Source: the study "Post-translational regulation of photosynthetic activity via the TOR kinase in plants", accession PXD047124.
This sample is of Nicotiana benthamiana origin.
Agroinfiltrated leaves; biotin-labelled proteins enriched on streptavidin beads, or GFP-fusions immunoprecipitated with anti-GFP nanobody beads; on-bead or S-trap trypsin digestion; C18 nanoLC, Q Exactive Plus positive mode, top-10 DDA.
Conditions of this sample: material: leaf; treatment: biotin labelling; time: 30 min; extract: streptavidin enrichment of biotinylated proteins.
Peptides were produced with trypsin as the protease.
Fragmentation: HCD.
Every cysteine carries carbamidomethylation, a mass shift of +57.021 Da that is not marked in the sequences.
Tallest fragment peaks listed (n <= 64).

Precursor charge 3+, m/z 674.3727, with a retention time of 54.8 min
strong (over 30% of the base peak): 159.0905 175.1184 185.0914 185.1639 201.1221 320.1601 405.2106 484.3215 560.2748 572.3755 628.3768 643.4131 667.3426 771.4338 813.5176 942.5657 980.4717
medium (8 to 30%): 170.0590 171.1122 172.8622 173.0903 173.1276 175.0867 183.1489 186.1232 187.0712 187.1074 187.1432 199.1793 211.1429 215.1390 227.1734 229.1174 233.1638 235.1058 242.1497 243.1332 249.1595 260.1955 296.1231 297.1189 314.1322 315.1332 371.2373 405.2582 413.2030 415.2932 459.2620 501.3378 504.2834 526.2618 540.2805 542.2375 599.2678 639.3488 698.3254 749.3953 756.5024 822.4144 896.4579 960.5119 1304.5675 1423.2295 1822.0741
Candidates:
#1 VGYIAYPSEVEGLAAQLLK: almost certain
Modified residues: none
Molecular formula: C94H149N21O28
Share of listed intensity explained: 37%
Stretches of unproven order: V1-Y3, I4-A5, P7-E9, L18-K19
Explained peaks: 187.1432 y3^2 | 242.1497 internal GLA | 260.1955 y2 | 296.1231 internal PSE-H2O | 314.1322 internal PSE | 320.1601 b3 | 405.2106 internal GYIA | 413.2030 internal PSEV | 501.3378 y4 | 504.2834 b5 | 572.3755 y5 | 599.2678 internal PSEVEG | 639.3488 a6 | 643.4131 y6 | 667.3426 b6 | 756.5024 y7 | 813.5176 y8 | 942.5657 y9 | 980.4717 b9